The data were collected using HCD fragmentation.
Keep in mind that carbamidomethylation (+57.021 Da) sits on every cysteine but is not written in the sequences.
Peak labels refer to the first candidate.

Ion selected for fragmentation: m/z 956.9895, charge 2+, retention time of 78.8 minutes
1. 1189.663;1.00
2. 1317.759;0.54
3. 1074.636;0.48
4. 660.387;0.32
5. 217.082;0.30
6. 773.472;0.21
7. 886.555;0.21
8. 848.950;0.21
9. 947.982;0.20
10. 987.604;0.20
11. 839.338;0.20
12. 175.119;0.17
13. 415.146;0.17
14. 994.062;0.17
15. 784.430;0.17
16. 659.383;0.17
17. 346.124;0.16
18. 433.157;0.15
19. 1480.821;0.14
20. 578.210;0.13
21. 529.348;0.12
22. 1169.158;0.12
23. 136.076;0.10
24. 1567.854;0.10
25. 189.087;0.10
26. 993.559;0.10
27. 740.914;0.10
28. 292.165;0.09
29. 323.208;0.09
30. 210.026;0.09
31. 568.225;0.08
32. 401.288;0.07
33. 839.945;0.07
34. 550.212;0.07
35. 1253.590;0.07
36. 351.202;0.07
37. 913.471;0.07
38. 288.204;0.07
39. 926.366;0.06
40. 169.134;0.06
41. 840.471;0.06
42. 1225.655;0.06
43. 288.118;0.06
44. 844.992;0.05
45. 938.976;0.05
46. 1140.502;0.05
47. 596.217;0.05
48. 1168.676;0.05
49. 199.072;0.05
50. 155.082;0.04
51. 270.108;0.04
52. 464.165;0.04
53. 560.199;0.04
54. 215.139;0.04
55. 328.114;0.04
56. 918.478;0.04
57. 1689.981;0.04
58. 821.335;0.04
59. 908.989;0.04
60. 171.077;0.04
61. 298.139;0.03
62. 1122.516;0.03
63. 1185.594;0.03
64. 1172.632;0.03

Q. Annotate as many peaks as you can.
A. y1 = 175.119 | y2 = 288.204 | y3 = 401.288 | y4 = 529.348 | y5 = 660.387 | y6 = 773.472 | y7 = 886.555 | y8 = 987.604 | y9 = 1074.636 | y10 = 1189.663 | y11 = 1317.759 | y11++ = 659.383 | y12 = 1480.821 | y12++ = 740.914 | y13 = 1567.854 | y13++ = 784.430 | y14++ = 848.950 | y15++ = 913.471 | b2 = 217.082 | b3 = 346.124 | b4 = 433.157 | b5 = 596.217 | b7 = 839.338 | b8 = 926.366 | b10 = 1140.502 | b11 = 1253.590 | y10-NH3 = 1172.632 | y14-H2O++ = 839.945 | b2-H2O = 199.072 | b3-H2O = 328.114 | b4-H2O = 415.146 | b5-H2O = 578.210 | b7-H2O = 821.335 | a2 = 189.087 | a5 = 568.225 | parent-H2O++ = 947.982 | internal TL = 215.139 | internal YK = 292.165 | Y immonium = 136.076

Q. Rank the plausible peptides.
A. SEESYKDSTLIMQLLR (0.99)

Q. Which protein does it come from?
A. 14-3-3 protein epsilon (YWHAE, P62258), residues 210 to 225 (shared; other genes: 1).